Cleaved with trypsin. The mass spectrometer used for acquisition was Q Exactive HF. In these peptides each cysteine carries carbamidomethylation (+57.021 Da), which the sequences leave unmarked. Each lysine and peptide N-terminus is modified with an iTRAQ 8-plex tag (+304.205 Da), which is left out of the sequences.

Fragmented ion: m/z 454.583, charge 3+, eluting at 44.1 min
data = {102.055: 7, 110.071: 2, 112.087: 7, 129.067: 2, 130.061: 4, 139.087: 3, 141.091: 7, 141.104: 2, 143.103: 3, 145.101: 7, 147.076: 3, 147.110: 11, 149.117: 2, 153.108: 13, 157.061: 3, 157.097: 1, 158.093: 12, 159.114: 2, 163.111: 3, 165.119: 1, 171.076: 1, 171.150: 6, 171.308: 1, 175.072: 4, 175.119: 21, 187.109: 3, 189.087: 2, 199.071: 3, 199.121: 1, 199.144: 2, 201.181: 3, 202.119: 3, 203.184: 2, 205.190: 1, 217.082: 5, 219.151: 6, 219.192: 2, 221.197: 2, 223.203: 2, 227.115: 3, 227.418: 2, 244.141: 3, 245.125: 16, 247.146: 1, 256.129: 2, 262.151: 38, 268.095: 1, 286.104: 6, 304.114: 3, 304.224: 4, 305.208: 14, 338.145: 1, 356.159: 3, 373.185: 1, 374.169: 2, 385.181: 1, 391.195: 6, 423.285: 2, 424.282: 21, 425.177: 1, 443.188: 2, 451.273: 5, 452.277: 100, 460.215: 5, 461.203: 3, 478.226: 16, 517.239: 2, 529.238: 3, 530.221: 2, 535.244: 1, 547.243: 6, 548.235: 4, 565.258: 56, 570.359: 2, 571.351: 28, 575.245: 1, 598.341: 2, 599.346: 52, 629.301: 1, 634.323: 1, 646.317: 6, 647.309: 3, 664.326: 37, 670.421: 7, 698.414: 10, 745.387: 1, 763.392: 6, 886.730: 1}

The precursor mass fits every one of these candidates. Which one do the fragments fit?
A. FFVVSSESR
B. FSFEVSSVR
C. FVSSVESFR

FFVVSSESR (A). Totals of matched b and y ions: 10 for A, 2 for B and 2 for C.

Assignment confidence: 0.99
Peak labels: 102.055 imm E; 112.087 imm R-NH3; 147.076 internal-SS-CO; 157.061 internal-SS-H2O; 158.093 y1-NH3; 159.114 internal-VS-CO; 171.150 internal-VV-CO; 175.072 internal-SS; 175.119 y1; 187.109 internal-VS; 189.087 internal-SE-CO; 199.071 internal-SE-H2O; 199.144 internal-VV; 217.082 internal-SE; 219.151 internal-FV-CO; 244.141 y2-H2O; 245.125 y2-NH3; 247.146 internal-FV; 262.151 y2; 286.104 internal-SSE-H2O; 304.114 internal-SSE; 373.185 y3-H2O; 374.169 y3-NH3; 391.195 y3; 424.282 a1; 452.277 b1; 460.215 y4-H2O; 461.203 y4-NH3; 478.226 y4; 547.243 y5-H2O; 548.235 y5-NH3; 565.258 y5; 571.351 a2; 599.346 b2; 646.317 y6-H2O; 664.326 y6; 670.421 a3; 698.414 b3; 745.387 y7-H2O; 763.392 y7